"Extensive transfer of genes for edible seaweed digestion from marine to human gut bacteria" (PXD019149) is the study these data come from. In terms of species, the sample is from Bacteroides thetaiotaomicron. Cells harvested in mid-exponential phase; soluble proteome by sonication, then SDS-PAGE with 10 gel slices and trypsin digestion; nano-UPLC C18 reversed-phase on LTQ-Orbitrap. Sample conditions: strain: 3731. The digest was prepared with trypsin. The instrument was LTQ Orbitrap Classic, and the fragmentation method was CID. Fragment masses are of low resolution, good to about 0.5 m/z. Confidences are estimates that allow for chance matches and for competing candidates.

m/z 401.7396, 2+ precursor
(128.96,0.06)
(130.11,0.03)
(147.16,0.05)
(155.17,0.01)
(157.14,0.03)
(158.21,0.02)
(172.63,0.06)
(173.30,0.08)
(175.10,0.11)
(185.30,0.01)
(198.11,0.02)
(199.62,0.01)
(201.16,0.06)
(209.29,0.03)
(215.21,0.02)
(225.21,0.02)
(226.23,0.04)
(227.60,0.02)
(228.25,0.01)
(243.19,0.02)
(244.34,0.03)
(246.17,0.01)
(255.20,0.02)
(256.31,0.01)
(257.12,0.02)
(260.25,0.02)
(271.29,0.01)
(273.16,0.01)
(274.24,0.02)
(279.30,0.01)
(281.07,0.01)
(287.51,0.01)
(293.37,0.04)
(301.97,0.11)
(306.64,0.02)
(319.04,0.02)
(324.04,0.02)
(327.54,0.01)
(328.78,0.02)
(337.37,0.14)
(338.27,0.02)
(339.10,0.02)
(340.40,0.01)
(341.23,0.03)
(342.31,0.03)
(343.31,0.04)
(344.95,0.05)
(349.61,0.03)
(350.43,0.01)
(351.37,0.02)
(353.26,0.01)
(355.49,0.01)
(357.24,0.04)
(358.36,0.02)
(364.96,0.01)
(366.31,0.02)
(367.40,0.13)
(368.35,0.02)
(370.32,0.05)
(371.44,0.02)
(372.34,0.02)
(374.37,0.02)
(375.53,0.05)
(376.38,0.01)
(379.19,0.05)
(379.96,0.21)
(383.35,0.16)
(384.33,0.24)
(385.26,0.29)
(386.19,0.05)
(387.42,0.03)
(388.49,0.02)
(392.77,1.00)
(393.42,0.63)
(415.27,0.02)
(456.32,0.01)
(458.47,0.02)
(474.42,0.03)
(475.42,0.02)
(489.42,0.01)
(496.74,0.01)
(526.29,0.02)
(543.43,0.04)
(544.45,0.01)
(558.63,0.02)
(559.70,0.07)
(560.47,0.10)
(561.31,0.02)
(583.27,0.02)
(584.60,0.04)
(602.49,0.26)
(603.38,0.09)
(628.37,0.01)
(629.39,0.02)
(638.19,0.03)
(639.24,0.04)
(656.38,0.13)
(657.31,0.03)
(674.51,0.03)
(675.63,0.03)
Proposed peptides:
#1 TVKETPK [65%]
Measured neutral mass: 801.465 Da
Fragment matches: 392.77 parent-H2O++ | 602.49 y5 | 656.38 b6 | 301.97 y5++ | 603.38 y5 iso1 | 173.30 a2 | 201.16 b2 | 147.16 y1 | 226.23 y2-H2O | 474.42 y4 | 244.34 y2 | 657.31 b6 iso1